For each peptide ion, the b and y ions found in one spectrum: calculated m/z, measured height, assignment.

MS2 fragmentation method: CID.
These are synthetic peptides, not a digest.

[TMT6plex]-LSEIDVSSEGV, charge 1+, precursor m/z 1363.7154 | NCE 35
430.286;40 b2
559.329;270 b3
672.413;170 b4
787.440;1000 b5
886.508;360 b6
973.540;170 b7
1060.572;50 b8
1189.615;190 b9
1246.636;60 b10

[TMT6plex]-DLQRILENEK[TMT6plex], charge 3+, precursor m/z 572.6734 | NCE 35
345.197;290 b1
371.724;188 b4++
376.276;304 y1
428.266;58 b5++
458.281;159 b2
484.808;101 b6++
505.318;145 y2
549.329;478 b7++
565.840;14 y7++
586.340;87 b3
606.351;130 b8++
619.361;464 y3
629.869;101 y8++
670.872;304 b9++
686.411;1000 y9++
742.441;29 b4
748.404;246 y4
861.488;130 y5
968.609;29 b6
974.572;87 y6
1097.652;29 b7

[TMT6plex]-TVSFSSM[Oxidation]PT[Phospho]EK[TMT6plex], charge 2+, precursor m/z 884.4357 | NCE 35
331.218;150 b1
376.276;980 y1
430.286;180 b2
465.714;50 y5++
505.318;630 y2
509.230;20 y6++
517.318;150 b3
552.746;60 y7++
626.280;50 y8++
664.387;150 b4
669.796;60 y9++
686.332;540 y3
719.330;90 y10++
751.419;230 b5
783.385;410 y4
838.451;330 b6
930.421;140 y5
985.486;1000 b7
1017.453;80 y6
1082.539;20 b8
1104.485;70 y7
1251.553;70 y8
1263.553;20 b9
1338.585;80 y9
1392.596;220 b10
1437.653;20 y10

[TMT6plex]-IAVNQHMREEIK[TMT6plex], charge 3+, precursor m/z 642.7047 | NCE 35
343.254;214 b1
374.226;48 y4++
376.276;214 y1
414.291;167 b2
446.764;310 b6++
452.277;238 y5++
489.360;428 y2
512.284;143 b7++
513.360;167 b3
517.797;71 y6++
586.326;167 y7++
590.335;310 b8++
618.402;167 y3
627.403;405 b4
654.856;119 b9++
707.377;167 y9++
719.377;619 b10++
747.445;214 y4
755.461;310 b5
756.911;286 y10++
775.919;214 b11++
792.430;1000 y11++
892.520;95 b6
903.546;48 y5

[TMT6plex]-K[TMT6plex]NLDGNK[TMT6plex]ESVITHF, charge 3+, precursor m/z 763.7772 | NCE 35
294.218;10 b1++
303.145;150 y2
351.239;40 b2++
352.192;20 y6++
404.193;90 y3
407.781;20 b3++
416.714;20 y7++
465.295;250 b4++
493.805;50 b5++
517.277;70 y4
550.827;30 b6++
587.428;50 b1
595.343;30 y8++
616.345;70 y5
652.364;20 y9++
680.875;650 y10++
701.471;20 b2
703.377;170 y6
729.456;120 b7++
738.388;40 y11++
793.977;240 b8++
794.930;60 y12++
814.555;30 b3
832.420;40 y7
837.493;170 b9++
851.952;20 y13++
887.027;640 b10++
929.582;540 b4
943.569;1000 b11++
986.604;270 b5
994.093;810 b12++
1062.623;30 b13++
1100.646;10 b6
1360.742;90 y10
1475.769;10 y11

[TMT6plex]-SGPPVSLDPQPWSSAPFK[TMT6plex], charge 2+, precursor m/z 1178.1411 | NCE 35
374.224;10 b2
376.276;30 y1
620.397;250 y3
667.398;80 b5
691.434;50 y4
754.430;50 b6
778.466;40 y5
865.498;60 y6
867.514;70 b7
982.541;1000 b8
1051.577;10 y7
1079.593;10 b9
1148.630;150 y8
1207.652;80 b10
1373.741;510 y10
1488.768;40 y11
1490.784;40 b12
1577.816;10 b13
1601.853;10 y12
1688.885;20 y13
1735.885;30 b15
1982.058;20 y16